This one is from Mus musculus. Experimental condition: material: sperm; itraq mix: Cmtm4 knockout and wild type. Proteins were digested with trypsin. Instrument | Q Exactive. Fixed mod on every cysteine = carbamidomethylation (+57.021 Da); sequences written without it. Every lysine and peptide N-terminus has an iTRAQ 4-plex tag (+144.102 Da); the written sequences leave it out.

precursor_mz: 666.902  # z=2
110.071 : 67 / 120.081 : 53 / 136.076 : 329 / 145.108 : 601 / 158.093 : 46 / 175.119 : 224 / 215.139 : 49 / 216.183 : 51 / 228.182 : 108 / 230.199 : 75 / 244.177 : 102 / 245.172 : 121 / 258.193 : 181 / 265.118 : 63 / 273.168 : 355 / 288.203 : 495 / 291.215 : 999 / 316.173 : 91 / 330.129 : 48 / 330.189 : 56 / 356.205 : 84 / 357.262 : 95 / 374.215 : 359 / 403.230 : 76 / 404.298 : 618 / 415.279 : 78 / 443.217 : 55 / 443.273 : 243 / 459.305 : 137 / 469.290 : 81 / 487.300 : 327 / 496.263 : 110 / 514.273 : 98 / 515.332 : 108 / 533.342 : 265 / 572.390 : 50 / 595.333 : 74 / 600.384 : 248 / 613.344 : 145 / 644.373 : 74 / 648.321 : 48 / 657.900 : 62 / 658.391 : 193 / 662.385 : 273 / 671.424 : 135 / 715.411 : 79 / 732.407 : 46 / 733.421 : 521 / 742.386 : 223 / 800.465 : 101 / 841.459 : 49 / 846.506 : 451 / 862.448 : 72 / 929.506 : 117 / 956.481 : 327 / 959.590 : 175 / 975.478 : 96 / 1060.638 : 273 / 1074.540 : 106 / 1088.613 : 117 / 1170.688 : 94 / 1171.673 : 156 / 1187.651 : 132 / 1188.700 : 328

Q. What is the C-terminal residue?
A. Lysine, written K.

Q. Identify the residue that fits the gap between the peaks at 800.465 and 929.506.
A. The match is glutamate (E): gap 129.041, residue mass 129.043.

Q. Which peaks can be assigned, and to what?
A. y1 +K 291.215, y2 +L 404.298, y3 +E 533.342, y4 +E 662.385, y5 +A 733.421, y6 +L 846.506, y7 +I 959.590, y8 +T 1060.638, b1 +Q 273.168, b2 +T 374.215, b3 +I 487.300, b4 +L 600.384, b5 +A 671.424, b6 +E 800.465, b7 +E 929.506, y3-H2O 515.332, y4-H2O 644.373, y5-H2O 715.411, b2-H2O 356.205, b3-H2O 469.290, a1 245.172, a3 459.305, a4 572.390, precursor-H2O²⁺ 657.900, precursor-NH3²⁺ 658.391, int. TI 215.139, int. AEE 330.129, int. LAEE 443.217, whole tag 145.108

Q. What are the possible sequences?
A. QTILAEELK
ID confidence: 0.99
Could also be: n/a

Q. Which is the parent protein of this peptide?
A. Protein SPMIP7 (Spmip7, Q5NC83), residues 158 to 166 (not unique: other genes encoding it, 1).

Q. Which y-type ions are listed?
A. y1, y2, y3, y4, y5, y6, y7 and y8.

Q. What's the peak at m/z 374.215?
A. Peak m/z 374.215 -> b2: the first 2 residues (QT), charge 1+.